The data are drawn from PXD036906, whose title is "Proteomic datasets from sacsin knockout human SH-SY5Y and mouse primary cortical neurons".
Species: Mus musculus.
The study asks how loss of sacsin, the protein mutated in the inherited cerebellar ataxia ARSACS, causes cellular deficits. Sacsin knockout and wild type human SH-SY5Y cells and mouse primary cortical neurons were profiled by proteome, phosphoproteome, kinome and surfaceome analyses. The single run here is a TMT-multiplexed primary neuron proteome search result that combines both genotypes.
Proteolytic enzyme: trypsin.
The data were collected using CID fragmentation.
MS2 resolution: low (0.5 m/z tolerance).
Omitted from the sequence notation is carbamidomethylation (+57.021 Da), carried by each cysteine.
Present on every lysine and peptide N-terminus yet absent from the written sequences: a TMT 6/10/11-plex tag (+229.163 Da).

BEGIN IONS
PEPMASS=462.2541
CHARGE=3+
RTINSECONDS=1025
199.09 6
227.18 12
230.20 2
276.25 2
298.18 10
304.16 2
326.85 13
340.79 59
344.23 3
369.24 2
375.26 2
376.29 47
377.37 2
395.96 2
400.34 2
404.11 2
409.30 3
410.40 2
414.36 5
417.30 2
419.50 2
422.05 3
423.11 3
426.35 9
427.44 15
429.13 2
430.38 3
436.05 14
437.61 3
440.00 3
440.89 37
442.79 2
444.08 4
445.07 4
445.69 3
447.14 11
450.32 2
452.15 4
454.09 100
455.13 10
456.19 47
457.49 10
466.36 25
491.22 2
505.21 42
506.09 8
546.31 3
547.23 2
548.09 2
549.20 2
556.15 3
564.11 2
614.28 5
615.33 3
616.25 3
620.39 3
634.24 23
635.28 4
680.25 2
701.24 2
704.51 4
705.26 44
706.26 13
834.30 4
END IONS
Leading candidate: SHPEAEEK
Conf.: secure
PTMs: only the fixed ones | Molecular formula: C54[13C]8H99N13[15N]2O20 | Theoretical neutral mass: 1383.7400 Da | Mass error: +0.3 ppm | Share of listed intensity explained: 72% | Bonds covered: 5 of 7 | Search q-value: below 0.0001 | Protein's organism: Mus musculus | Precursor neutral mass: 1383.740 Da | Residues whose order the peaks leave open: S1-H2, E7-K8
Matched peaks:
454.09  b2
340.79  b4 2+
456.19  parent-H2O 3+
376.29  b5 2+ or y1
705.26  y4
505.21  y2
440.89  b6 2+
466.36  y6 2+
634.24  y3
436.05  b2-H2O
706.26  y4 iso1
455.13  b2 iso1
506.09  y2 iso1
834.30  y5
635.28  y3 iso1
616.25  y3-H2O
680.25  b4